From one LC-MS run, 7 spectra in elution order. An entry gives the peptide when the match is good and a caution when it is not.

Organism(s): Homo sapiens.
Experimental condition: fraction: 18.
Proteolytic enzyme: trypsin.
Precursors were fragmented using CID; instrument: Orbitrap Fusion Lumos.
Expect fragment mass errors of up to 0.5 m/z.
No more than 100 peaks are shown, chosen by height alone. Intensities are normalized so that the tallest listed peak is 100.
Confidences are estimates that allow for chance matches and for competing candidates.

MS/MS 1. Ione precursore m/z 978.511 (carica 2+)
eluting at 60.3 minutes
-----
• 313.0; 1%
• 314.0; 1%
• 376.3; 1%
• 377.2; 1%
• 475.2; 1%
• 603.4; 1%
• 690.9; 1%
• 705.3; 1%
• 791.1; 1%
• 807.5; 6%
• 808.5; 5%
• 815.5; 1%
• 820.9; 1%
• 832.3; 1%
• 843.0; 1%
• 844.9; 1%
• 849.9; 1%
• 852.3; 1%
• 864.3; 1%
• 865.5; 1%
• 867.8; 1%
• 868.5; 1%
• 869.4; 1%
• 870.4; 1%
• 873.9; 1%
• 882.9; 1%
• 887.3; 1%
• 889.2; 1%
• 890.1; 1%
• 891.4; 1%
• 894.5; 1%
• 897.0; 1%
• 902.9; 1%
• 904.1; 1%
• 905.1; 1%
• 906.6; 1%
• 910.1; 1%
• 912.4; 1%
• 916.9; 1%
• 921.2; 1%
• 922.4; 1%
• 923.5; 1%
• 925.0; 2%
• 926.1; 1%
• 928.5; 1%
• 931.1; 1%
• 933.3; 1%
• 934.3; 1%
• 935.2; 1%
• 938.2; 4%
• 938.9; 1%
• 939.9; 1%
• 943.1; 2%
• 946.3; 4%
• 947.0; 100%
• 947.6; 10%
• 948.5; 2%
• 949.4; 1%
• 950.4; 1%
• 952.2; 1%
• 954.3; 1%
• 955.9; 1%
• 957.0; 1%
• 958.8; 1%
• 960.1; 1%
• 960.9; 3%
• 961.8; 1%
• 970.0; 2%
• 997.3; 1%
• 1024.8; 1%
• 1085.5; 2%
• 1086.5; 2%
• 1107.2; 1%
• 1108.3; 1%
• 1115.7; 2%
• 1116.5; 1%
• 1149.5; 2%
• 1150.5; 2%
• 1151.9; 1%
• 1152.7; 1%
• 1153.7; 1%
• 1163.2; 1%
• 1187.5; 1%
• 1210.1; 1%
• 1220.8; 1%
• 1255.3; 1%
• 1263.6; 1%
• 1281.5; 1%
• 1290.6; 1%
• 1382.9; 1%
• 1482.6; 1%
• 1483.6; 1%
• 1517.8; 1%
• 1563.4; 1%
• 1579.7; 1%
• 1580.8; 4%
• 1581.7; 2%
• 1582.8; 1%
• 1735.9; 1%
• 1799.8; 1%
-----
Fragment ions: 807.5 y5, 1149.5 b8, 1580.8 b12, 1581.7 b12 M+1
Sequences that fit:
- [TMT6plex]-M[Oxidation]PTTQETDGFQVK[TMT6plex] (confidence 90%)
Theoretical neutral mass: 1955.0076 Da | Order not shown by the fragments: M1-D8, G9-V12

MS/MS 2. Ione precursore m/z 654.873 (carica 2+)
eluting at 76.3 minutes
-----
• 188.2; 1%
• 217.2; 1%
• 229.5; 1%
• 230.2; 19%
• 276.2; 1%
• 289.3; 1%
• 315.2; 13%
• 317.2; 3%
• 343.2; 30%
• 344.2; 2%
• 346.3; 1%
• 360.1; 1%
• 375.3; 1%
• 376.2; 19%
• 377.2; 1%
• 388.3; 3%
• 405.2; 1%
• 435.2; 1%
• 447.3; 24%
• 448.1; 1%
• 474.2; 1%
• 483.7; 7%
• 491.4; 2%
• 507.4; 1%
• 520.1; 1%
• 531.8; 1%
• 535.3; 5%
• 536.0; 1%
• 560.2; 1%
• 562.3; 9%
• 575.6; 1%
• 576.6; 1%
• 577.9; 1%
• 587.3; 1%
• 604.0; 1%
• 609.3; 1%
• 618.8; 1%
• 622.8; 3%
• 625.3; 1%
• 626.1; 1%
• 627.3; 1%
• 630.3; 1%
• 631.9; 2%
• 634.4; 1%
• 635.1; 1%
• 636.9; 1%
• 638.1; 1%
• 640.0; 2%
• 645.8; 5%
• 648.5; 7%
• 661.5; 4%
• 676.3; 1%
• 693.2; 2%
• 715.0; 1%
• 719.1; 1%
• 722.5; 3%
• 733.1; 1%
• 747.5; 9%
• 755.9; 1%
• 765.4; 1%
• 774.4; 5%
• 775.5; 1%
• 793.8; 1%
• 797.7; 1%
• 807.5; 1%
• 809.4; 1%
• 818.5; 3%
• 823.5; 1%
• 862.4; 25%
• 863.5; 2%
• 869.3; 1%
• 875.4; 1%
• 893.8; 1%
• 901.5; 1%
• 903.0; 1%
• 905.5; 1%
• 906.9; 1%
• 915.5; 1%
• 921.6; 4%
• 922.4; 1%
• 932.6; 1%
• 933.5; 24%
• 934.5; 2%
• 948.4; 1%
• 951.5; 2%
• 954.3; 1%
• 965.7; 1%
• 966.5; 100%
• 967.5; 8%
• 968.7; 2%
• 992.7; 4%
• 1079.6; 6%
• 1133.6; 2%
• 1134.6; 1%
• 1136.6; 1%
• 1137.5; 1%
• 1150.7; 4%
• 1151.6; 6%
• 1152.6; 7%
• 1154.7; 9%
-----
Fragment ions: 376.2 y1 +K[TMT6plex], 447.3 y2 +A, 562.3 y3 +D, 722.5 y4 +C[Carbamidomethyl], 966.5 y6 +PF, 483.7 y6^2, 343.2 b1 +[TMT6plex]-I, 747.5 b4 +PFC[Carbamidomethyl], 862.4 b5 +D, 933.5 b6 +A, 315.2 a1, 645.8 precursor-H2O^2, 377.2 y1 M+1, 863.5 b5 M+1, 934.5 b6 M+1, 967.5 y6 M+1
Sequences that fit:
- [TMT6plex]-IPFC[Carbamidomethyl]DAK[TMT6plex] (confidence 99%)
Theoretical neutral mass: 1307.7313 Da | Order not shown by the fragments: P2-F3

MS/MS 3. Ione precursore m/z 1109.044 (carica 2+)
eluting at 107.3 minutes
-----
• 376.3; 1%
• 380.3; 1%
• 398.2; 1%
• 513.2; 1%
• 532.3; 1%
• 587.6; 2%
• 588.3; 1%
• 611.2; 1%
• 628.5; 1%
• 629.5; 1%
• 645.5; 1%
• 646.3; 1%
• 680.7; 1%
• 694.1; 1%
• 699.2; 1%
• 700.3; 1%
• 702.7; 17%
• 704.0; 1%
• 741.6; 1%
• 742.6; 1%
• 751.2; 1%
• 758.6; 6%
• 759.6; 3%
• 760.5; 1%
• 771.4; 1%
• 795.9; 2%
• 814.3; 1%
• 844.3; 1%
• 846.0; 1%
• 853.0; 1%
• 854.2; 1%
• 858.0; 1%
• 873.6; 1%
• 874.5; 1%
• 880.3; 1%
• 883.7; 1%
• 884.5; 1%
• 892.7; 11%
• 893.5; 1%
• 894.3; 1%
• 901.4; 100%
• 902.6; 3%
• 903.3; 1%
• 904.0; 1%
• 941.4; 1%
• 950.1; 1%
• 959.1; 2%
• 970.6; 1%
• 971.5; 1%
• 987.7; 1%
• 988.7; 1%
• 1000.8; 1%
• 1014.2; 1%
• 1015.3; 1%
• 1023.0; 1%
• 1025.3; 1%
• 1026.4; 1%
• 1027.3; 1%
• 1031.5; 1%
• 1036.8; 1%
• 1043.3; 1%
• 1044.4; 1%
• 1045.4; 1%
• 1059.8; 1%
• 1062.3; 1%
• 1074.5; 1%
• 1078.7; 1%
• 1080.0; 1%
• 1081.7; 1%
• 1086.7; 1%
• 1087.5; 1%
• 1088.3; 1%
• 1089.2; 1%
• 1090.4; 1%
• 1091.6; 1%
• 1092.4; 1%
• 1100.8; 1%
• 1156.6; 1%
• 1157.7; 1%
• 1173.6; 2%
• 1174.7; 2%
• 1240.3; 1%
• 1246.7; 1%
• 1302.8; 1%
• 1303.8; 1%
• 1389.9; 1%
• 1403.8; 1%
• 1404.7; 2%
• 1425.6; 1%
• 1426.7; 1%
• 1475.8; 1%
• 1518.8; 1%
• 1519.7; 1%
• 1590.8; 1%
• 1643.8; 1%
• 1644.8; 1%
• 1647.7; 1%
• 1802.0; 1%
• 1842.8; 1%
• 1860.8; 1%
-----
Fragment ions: 758.6 y4, 1173.6 y7 +WND, 702.7 y9^2 +TE, 901.4 y13^2, 759.6 y4 M+1, 1174.7 y7 M+1
Sequences that fit:
- [Acetyl]-MQDPNADTEWNDILRK[TMT6plex] (confidence 90%)
Theoretical neutral mass: 2216.0735 Da | Order not shown by the fragments: M1-D3, P4-D7, T8-E9, W10-D12, I13-K16

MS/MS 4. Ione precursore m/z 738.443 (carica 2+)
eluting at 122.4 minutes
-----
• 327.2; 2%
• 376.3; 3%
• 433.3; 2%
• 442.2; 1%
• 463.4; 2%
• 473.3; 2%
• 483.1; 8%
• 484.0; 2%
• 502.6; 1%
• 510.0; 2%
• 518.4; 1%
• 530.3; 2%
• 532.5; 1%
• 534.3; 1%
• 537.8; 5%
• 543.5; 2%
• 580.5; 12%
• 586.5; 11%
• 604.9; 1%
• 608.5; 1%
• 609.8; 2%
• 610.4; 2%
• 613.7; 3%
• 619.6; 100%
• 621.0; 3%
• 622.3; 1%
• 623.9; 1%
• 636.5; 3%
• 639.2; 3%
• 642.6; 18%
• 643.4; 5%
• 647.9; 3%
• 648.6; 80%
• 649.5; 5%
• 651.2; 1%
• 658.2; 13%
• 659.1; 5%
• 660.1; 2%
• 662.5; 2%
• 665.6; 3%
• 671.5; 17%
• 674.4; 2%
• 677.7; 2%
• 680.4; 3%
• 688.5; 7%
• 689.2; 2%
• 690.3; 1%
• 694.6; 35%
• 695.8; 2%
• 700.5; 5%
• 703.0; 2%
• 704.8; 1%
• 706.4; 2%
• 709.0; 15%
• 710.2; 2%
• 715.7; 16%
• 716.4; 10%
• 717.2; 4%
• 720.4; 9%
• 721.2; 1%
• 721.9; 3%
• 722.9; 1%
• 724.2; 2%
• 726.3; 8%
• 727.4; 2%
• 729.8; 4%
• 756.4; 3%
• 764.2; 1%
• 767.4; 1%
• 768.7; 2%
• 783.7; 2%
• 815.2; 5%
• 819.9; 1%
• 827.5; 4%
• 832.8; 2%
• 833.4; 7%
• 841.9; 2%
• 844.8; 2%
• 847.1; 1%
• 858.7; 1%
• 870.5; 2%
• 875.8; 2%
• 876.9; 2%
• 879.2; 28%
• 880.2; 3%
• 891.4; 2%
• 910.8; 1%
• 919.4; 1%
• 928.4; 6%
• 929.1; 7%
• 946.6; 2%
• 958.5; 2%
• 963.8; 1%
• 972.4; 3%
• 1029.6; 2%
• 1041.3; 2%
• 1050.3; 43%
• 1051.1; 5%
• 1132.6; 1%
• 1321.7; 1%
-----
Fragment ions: 376.3 y1 +K[TMT6plex], 720.4 y5, 833.4 y6 +L, 946.6 y7 +L, 756.4 b4, 827.5 b5 +A, 958.5 b6 +M, 1029.6 b7 +A, 721.2 y5 M+1
Sequences that fit:
- [TMT6plex]-NWLLAMAAK[TMT6plex] (confidence 90%)
Theoretical neutral mass: 1474.8736 Da | Order not shown by the fragments: N1-W2

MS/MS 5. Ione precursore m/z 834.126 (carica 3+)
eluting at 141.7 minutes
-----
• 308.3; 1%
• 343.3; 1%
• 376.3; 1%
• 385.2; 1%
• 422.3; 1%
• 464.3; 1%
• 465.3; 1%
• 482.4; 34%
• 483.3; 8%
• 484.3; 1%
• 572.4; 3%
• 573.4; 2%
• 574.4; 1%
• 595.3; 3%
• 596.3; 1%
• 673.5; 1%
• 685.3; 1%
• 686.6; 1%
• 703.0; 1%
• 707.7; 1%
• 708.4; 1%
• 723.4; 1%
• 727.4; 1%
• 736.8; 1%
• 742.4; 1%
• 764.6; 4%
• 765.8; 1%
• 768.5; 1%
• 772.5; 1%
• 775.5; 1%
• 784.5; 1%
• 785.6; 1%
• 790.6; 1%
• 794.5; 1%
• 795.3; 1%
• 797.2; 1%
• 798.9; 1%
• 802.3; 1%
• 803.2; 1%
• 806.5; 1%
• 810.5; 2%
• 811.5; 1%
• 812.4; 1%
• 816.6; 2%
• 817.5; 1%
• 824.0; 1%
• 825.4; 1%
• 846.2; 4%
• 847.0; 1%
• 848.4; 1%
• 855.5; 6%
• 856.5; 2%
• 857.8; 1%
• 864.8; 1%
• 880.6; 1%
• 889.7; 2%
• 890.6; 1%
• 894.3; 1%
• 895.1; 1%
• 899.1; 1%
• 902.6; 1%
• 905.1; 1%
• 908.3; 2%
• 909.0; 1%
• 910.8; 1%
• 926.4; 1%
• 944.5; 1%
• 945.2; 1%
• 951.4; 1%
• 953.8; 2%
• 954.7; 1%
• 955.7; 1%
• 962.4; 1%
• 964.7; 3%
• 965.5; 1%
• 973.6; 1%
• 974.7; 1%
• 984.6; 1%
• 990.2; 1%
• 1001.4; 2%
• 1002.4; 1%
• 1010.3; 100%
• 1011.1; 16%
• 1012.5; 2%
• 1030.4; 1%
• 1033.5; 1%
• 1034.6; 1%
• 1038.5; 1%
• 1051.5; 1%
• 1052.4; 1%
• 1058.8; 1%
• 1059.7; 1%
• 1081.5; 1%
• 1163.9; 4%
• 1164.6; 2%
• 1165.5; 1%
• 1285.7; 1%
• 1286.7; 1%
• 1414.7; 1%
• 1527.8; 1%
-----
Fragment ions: 482.4 y4, 595.3 y5 +L, 855.5 b6, 764.6 b12^2, 846.2 b13^2 +Y, 889.7 b14^2 +S, 953.8 b15^2 +Q, 1010.3 b16^2 +L, 1163.9 b19^2 +PPL, 483.3 y4 M+1, 596.3 y5 M+1, 856.5 b6 M+1
Sequences that fit:
- [TMT6plex]-LPNSTLPEGFELYSQLPPLR (confidence 60%)
- something else (confidence 40%)

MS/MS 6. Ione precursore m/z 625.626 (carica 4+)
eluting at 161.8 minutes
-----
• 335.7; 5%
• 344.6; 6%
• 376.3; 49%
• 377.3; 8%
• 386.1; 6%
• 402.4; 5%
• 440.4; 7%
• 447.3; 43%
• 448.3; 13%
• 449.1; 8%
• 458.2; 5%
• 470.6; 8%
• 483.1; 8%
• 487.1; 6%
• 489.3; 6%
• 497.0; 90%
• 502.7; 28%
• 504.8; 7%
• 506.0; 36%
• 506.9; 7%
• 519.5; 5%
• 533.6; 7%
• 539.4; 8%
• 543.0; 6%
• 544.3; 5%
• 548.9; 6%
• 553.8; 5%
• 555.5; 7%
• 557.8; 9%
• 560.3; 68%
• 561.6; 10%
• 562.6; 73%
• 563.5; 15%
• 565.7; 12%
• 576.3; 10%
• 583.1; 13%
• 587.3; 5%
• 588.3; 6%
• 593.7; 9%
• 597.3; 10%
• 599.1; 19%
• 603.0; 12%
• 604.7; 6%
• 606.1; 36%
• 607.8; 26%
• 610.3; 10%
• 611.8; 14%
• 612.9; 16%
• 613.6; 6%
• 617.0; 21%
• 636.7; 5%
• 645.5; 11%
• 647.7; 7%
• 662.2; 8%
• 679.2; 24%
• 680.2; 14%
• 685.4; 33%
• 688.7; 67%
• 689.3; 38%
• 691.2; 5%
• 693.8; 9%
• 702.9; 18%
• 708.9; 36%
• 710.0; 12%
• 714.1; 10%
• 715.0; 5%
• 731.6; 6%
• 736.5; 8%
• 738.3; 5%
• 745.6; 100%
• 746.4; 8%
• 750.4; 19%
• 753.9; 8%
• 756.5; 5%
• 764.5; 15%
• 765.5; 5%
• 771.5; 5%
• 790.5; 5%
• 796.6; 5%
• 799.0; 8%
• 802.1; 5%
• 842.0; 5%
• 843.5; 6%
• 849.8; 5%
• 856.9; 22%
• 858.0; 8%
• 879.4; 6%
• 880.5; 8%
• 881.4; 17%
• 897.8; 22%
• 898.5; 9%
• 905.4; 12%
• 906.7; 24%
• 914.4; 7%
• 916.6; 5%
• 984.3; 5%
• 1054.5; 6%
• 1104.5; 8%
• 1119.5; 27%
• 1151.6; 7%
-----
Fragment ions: 376.3 y1 +K[TMT6plex], 447.3 y2 +A, 560.3 y3 +L, 645.5 y10^2, 689.3 y11^2 +S, 745.6 y12^2 +I, 802.1 y13^2 +L, 881.4 y15^2 +GT, 555.5 b3 +[TMT6plex]-LLV, 796.6 b6 +ALG, 506.0 b8^2 +TL, 562.6 b9^2 +I, 606.1 b10^2 +S, 764.5 b13^2 +DDS, 856.9 b15^2 +NA, 906.7 b16^2 +V, 897.8 b16-H2O^2 or b7, 377.3 y1 M+1, 448.3 y2 M+1
Sequences that fit:
- [TMT6plex]-LLVALGTLISDDSNAVQLAK[TMT6plex] (confidence 99%)
Theoretical neutral mass: 2498.4725 Da | Order not shown by the fragments: L1-V3, A4-L5, D11-S13, N14-A15

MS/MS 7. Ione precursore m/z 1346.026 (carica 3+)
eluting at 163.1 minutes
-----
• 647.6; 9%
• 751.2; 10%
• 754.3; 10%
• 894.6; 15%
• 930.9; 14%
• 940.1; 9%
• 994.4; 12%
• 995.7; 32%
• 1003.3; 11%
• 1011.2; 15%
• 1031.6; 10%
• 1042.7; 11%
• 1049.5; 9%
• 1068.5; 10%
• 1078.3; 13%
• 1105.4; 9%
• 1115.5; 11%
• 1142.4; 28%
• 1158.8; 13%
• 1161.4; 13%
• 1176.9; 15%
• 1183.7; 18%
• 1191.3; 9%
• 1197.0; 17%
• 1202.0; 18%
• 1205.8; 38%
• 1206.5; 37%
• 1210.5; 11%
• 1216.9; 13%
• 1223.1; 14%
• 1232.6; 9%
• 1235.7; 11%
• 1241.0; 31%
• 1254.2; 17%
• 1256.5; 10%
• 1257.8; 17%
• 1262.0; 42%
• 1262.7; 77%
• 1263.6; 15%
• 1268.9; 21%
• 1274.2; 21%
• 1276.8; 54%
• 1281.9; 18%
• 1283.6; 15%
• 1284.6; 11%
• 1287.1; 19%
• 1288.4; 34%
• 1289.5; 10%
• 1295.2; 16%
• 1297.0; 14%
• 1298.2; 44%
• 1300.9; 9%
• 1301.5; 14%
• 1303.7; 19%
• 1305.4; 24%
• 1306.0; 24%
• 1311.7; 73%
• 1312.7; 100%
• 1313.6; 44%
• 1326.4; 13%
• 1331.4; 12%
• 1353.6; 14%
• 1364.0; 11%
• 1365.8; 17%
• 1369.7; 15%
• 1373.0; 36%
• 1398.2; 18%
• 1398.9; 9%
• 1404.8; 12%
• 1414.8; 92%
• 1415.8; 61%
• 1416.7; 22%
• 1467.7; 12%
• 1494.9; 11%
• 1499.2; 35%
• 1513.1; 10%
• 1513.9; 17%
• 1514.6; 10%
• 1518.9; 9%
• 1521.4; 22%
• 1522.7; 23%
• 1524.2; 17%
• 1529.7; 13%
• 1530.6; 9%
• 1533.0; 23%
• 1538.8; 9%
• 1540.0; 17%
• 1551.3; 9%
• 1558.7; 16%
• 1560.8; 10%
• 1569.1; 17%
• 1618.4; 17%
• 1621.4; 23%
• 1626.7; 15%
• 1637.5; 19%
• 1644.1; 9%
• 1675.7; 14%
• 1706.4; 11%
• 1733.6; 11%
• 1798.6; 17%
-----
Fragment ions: 1414.8 y11, 1513.9 y12 +V, 1031.6 y16^2, 1206.5 y19^2 +AYD, 994.4 b7, 1205.8 b18^2, 1262.0 b19^2 +L, 1311.7 b20^2 +V, 1415.8 y11 M+1
Sequences that fit:
- [TMT6plex]-IQEGEAHNIFC[Carbamidomethyl]PAYDC[Carbamidomethyl]FQLVPVDIIESVVSK[TMT6plex] (confidence 90%)
Theoretical neutral mass: 4035.0528 Da | Order not shown by the fragments: I1-H7, N8-P12, A13-D15, C16-Q18, P21-K31